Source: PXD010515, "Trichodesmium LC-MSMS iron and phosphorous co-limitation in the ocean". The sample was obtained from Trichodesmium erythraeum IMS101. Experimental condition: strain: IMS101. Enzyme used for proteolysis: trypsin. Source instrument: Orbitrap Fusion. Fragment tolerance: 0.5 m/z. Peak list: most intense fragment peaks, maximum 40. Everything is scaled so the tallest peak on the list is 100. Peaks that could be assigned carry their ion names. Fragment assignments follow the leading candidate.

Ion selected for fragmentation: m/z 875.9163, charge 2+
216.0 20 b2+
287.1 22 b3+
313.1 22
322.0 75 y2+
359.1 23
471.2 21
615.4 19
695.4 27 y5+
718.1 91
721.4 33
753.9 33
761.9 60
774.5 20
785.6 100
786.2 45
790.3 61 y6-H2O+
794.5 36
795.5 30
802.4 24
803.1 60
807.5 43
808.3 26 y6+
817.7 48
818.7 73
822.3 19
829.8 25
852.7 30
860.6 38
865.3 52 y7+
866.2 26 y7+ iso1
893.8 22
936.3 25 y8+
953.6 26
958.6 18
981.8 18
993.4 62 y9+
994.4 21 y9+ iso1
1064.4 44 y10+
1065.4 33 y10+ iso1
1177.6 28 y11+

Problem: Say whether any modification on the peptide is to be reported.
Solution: No, none.

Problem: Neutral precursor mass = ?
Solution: 1749.818 Da, which is the difference m/z − 1.00728 multiplied by 2.

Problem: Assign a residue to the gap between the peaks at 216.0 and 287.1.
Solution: Gap: 71.1 | Match: alanine (A) | Residue mass: 71.0

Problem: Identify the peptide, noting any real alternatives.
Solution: SQASAELAGAGLEEDFR [0.99]

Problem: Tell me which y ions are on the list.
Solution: y2, y5, y6, y7, y8, y9, y10 and y11.